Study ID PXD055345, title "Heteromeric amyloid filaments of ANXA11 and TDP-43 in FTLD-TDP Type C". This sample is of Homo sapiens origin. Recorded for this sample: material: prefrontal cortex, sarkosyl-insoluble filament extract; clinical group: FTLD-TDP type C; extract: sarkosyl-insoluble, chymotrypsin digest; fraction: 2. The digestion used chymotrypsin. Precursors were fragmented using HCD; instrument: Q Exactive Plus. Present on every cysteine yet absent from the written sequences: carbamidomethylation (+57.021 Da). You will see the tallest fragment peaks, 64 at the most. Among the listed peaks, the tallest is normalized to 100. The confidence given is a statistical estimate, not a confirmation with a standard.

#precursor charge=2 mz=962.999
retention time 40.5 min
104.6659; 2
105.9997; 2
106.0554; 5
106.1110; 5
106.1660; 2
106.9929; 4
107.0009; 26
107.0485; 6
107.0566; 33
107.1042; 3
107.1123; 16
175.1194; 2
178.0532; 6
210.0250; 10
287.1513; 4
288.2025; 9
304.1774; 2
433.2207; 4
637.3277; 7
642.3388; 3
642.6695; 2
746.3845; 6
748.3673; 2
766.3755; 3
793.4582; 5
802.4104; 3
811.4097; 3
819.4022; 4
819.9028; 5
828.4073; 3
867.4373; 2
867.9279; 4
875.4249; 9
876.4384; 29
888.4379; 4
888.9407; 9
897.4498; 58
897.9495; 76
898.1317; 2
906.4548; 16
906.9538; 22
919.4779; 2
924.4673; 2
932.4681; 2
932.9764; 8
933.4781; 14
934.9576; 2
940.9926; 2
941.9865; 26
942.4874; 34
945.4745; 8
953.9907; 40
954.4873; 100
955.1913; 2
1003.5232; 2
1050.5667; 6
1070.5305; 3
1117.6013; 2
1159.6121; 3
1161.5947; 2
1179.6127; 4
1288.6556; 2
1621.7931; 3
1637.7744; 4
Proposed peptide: FRELAEEKREGYERL [0.99]
PTMs: none
Chemical formula: C84H133N25O27
Cleavages seen: 9 of 14
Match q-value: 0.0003
Source protein: Ferritin light chain (FTL, P02792)
Position in protein: 52-66
Order not shown by the fragments: F1-R2, L4-E6, G11-E13
Marked peaks: 954.49 [precursor-NH3++], 897.95 [b14++ isotope], 897.45 [b14++], 953.99 [precursor-H2O++], 888.94 [b14-NH3++], 288.20 [y2], 875.42 [b7], 637.33 [y5], 746.38 [b6], 1050.57 [y8], 819.90 [b13++ isotope], 888.44 [b14-H2O++], 1637.77 [b13], 287.15 [b2-NH3], 819.40 [b13++], 433.22 [b3], 1179.61 [y9], 1159.61 [b9], 766.38 [y6], 811.41 [y13++], 802.41 [y13-H2O++], 1621.79 [y13], 748.37 [y6-H2O], 304.18 [b2], 1288.66 [b10], 1003.52 [b8], 1161.59 [y9-H2O]